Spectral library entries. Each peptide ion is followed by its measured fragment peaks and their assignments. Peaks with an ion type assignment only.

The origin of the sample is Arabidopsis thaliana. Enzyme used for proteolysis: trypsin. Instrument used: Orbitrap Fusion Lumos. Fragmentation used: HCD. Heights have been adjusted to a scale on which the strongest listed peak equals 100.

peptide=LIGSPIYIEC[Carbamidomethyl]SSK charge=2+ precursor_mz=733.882
199.180, int 100 = a2
1096.532, int 57 = y9
227.175, int 55 = b2
1240.582, int 53 = y11
886.399, int 47 = y7
129.102, int 45 = y1-H2O
136.075, int 37 = immonium Y
147.112, int 22 = y1
723.334, int 20 = y6
183.149, int 19 = PI-CO internal
610.249, int 18 = y5
481.208, int 17 = y4
284.197, int 17 = b3
211.144, int 11 = PI internal
240.134, int 11 = IGS-H2O internal
130.086, int 11 = y1-NH3
215.139, int 11 = IE-CO internal
185.092, int 11 = SP internal
258.145, int 10 = IGS internal
374.207, int 9 = PIY internal
243.134, int 9 = IE internal
171.112, int 8 = IG internal
1222.573, int 8 = y11-H2O
999.475, int 8 = y8
157.097, int 7 = SP-CO internal
Estimated confidence: secure, 99%

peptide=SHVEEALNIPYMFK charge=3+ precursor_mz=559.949
685.338, int 100 = y5
653.289, int 71 = b6
880.416, int 40 = b8
766.373, int 31 = b7
261.124, int 21 = PY internal
582.252, int 20 = b5
343.173, int 18 = y5^2
392.164, int 18 = PYM internal
294.182, int 16 = y2
425.222, int 15 = y3
324.167, int 14 = b3
588.285, int 14 = y4
225.098, int 13 = b2
912.464, int 12 = y7
228.135, int 10 = LN internal
200.140, int 9 = LN-CO internal
453.210, int 9 = b4
147.113, int 9 = y1
798.422, int 9 = y6
635.281, int 9 = b6-H2O
201.123, int 8 = VE-CO internal
233.129, int 7 = PY-CO internal
539.234, int 7 = PYMF internal
852.420, int 6 = a8
738.378, int 5 = a7
488.251, int 5 = b9-H2O^2
625.296, int 5 = a6
229.119, int 4 = VE internal
993.497, int 4 = b9
895.444, int 4 = y7-NH3
Estimated confidence: secure, 99%

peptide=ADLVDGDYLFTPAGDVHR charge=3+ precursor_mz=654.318
751.384, int 100 = y7
999.500, int 44 = y9
852.432, int 42 = y8
300.155, int 32 = b3
376.195, int 23 = y7^2
411.244, int 20 = y3
583.293, int 19 = y5
175.118, int 16 = y1
1112.578, int 12 = y10
288.082, int 12 = DGD internal
187.071, int 10 = b2
451.145, int 8 = DGDY internal
426.719, int 7 = y8^2
336.119, int 7 = GDY internal
Estimated confidence: secure, 99%